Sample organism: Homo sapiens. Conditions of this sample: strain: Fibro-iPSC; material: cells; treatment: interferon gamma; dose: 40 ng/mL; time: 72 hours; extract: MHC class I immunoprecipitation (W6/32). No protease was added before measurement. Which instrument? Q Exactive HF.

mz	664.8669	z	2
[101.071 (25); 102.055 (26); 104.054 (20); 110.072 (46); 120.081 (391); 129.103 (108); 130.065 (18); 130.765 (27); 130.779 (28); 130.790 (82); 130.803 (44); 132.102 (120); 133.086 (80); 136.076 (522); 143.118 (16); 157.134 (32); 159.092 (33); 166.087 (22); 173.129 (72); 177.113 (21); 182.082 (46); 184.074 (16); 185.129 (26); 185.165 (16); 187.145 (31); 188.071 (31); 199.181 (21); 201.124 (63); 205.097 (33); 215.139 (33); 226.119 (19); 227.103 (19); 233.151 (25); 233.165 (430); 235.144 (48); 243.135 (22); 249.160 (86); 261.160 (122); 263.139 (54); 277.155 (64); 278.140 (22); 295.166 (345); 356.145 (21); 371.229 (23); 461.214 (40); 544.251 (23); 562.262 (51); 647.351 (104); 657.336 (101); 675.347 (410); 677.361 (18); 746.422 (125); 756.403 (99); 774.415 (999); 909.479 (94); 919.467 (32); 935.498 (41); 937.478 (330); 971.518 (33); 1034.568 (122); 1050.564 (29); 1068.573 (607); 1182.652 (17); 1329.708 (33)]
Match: FLPPEHTIVYI
Posterior probability: 99%
Modifications: none | Chemical formula: C66H97N13O16 | Monoisotopic mass: 1327.7176 Da | Precursor mass error: +1.2 ppm | Explained intensity: 54% | Cleavages seen: 5 of 10 | Organism: Homo sapiens | Precursor neutral mass: 1327.719 Da
Annotation: 132.10 -> y1+, 295.17 -> y2+, 971.52 -> y8+, 1068.57 -> y9+, 261.16 -> b2+, 935.50 -> b8+, 1034.57 -> b9+, 277.16 -> y2-H2O+, 1050.56 -> y9-H2O+, 233.17 -> a2+, 187.15 -> int. TI-CO, 215.14 -> int. TI, 227.10 -> int. PE, 235.14 -> int. VY-CO, 263.14 -> int. VY, 461.21 -> int. PPEH, 562.26 -> int. PPEHT, 675.35 -> int. PPEHTI, 677.36 -> int. PEHTIV, 102.06 -> immonium E, 110.07 -> immonium H, 120.08 -> immonium F, 136.08 -> immonium Y